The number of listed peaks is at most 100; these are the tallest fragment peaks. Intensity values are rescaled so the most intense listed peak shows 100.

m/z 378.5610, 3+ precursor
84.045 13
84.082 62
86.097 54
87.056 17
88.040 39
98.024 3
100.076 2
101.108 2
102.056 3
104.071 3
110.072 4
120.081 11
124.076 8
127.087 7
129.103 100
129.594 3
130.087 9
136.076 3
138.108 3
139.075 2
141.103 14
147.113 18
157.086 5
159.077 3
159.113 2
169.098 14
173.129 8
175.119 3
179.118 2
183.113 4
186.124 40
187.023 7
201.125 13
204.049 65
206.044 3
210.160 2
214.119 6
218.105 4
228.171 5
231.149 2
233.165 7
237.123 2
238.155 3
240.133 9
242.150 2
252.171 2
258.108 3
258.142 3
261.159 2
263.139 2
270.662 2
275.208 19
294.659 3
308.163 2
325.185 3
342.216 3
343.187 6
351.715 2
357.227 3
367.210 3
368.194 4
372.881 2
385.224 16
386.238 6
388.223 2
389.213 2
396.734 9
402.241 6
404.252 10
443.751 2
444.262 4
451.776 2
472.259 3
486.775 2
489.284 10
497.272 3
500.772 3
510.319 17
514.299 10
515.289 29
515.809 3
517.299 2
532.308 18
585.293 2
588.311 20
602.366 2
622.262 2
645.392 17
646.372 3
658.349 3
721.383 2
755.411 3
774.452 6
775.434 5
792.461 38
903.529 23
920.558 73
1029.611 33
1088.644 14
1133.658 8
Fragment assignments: 147.113: y1 +K, 275.208: y2 +K, 138.108: y2^2, 404.252: y3 +E, 532.308: y4 +Q, 645.392: y5 +I, 792.461: y6 +F, 396.734: y6^2, 920.558: y7 +K, 510.319: y8^2 +V, 214.119: b2 +NV, 342.216: b3 +K, 489.284: b4 +F, 602.366: b5 +I, 129.103: y1-18, 130.087: y1-17, 129.594: y2-17^2, 386.238: y3-18, 514.299: y4-18, 515.289: y4-17, 258.142: y4-17^2, 774.452: y6-18, 775.434: y6-17, 388.223: y6-17^2, 903.529: y7-17, 451.776: y7-18^2, 325.185: b3-17, 472.259: b4-17, 87.056: a1, 186.124: a2, 372.881: p-17^3, 228.171: internal VK, 233.165: internal FI-28, 242.150: internal IQ, 258.108: internal QE, 261.159: internal FI, 84.045: imm(E-18), 84.082: imm(K-17), 86.097: imm(L/I), 101.108: imm(K), 102.056: imm(E), 120.081: imm(F)
Proposed sequence: NVKFIQEKK
Confidence in the match: 99%
Chemical formula: C52H88N14O14
Calculated monoisotopic mass: 1132.6604 Da
Bonds covered: 8 of 8
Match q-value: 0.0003
From protein: Eukaryotic peptide chain release factor subunit 1 (ETF1, P62495)
Position in protein: 277-285

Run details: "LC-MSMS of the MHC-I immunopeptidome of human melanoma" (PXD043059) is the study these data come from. In terms of species, the sample is from Homo sapiens. Sample details: extract: MHC class I immunoprecipitated peptides. The experiment did not involve protease digestion of the sample. Acquisition was done on orbitrap.